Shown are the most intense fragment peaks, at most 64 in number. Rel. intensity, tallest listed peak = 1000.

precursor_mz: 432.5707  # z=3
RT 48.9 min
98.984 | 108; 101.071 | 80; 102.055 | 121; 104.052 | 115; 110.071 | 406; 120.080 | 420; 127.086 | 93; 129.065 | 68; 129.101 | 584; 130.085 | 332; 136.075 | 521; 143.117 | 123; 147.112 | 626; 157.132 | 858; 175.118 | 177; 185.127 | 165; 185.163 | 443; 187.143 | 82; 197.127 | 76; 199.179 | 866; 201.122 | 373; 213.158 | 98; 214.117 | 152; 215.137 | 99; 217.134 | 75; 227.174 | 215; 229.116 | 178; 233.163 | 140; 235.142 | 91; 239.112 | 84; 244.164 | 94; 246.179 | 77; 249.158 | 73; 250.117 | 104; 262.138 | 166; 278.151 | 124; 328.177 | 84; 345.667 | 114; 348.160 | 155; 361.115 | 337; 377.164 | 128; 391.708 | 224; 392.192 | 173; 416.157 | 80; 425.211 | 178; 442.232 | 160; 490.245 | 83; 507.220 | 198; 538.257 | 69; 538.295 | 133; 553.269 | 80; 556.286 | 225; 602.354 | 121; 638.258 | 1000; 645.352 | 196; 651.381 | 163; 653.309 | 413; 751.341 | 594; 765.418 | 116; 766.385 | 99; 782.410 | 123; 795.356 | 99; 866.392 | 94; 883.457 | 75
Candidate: ALDLTHAQEAVK (0.99)
Molecular formula: C56H94N16O19
Precursor error: +1.7 ppm
Intensity explained: 31%
Cleavages seen: 7 of 11
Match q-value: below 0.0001
Source protein: Protein archease (ZBTB8OS, A0A671XGJ0)
Location: 5-16
Species: Sparus aurata
Neutral mass: 1294.690 Da
Stretches of unproven order: A1-L2, D3-L4, A7-E9
Fragment assignments:
98.984 | 108 (?); 101.071 | 80 (immonium Q); 102.055 | 121 (immonium E); 104.052 | 115 (?); 110.071 | 406 (immonium H); 120.080 | 420 (?); 127.086 | 93 (?); 129.065 | 68 (?); 129.101 | 584 (y1-18); 130.085 | 332 (y1-17); 136.075 | 521 (?); 143.117 | 123 (?); 147.112 | 626 (y1); 157.132 | 858 (a2); 175.118 | 177 (?); 185.127 | 165 (b2); 185.163 | 443 (?); 187.143 | 82 (?); 197.127 | 76 (?); 199.179 | 866 (?); 201.122 | 373 (?); 213.158 | 98 (?); 214.117 | 152 (?); 215.137 | 99 (?); 217.134 | 75 (?); 227.174 | 215 (?); 229.116 | 178 (?); 233.163 | 140 (?); 235.142 | 91 (?); 239.112 | 84 (?); 244.164 | 94 (?); 246.179 | 77 (y2); 249.158 | 73 (?); 250.117 | 104 (?); 262.138 | 166 (?); 278.151 | 124 (?); 328.177 | 84 (?); 345.667 | 114 (?); 348.160 | 155 (?); 361.115 | 337 (?); 377.164 | 128 (?); 391.708 | 224 (y7^2); 392.192 | 173 (?); 416.157 | 80 (?); 425.211 | 178 (?); 442.232 | 160 (y8^2); 490.245 | 83 (b9^2); 507.220 | 198 (?); 538.257 | 69 (?); 538.295 | 133 (?); 553.269 | 80 (?); 556.286 | 225 (y10^2); 602.354 | 121 (?); 638.258 | 1000 (?); 645.352 | 196 (y6); 651.381 | 163 (?); 653.309 | 413 (?); 751.341 | 594 (?); 765.418 | 116 (?); 766.385 | 99 (?); 782.410 | 123 (y7); 795.356 | 99 (?); 866.392 | 94 (?); 883.457 | 75 (y8)
Probably mixed in: ILMDNMK/2 at m/z 432.72, with 227.174 b2 | 278.151 y2 | 392.192 y3 | 507.220 y4 | 638.258 y5 | 751.341 y6

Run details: Species: Sparus aurata. The sample: material: skin mucus; treatment: repeated net-handling. Digestion of the proteins employed trypsin. Mass spectrometer used: Q Exactive.